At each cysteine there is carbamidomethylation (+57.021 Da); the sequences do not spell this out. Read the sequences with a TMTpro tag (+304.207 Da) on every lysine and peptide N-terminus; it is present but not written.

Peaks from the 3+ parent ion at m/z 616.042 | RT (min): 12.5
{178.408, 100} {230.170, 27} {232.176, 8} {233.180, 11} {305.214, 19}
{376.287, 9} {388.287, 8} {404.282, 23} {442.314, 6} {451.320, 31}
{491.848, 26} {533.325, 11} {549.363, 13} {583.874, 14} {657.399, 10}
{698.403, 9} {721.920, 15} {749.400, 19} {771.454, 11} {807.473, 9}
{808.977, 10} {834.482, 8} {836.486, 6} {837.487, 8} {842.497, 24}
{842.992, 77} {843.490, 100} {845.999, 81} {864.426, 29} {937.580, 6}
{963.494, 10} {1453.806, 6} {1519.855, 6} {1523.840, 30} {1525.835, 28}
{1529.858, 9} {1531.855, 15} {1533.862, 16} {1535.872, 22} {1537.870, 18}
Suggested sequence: VETDDVKK
Confidence in the match: 99%
Formula: C63[13C]21H143N13[15N]6O25; Monoisotopic mass: 1845.1029 Da; Share of listed intensity explained: 26%; Protein: CD2-associated protein (CD2AP, Q9Y5K6); Species: Homo sapiens; Neutral mass: 1845.104 Da; Stretches of unproven order: T3-D4
Peak annotations: y1 at 451.320 | y2^2 at 442.314 | y3^2 at 491.848 | y4^2 at 549.363 | y6^2 at 657.399 | y7^2 at 721.920 | b1 at 404.282 | b2 at 533.325 | b4 at 749.400 | b5 at 864.426 | b6 at 963.494 | b7^2 at 698.403 | a1 at 376.287 | whole tag at 305.214

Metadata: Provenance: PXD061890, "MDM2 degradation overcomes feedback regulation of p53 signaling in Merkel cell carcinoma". The sample was sourced from Homo sapiens. The proteins had been digested by trypsin. Fragmentation was carried out by HCD, with Orbitrap Fusion Lumos as the instrument.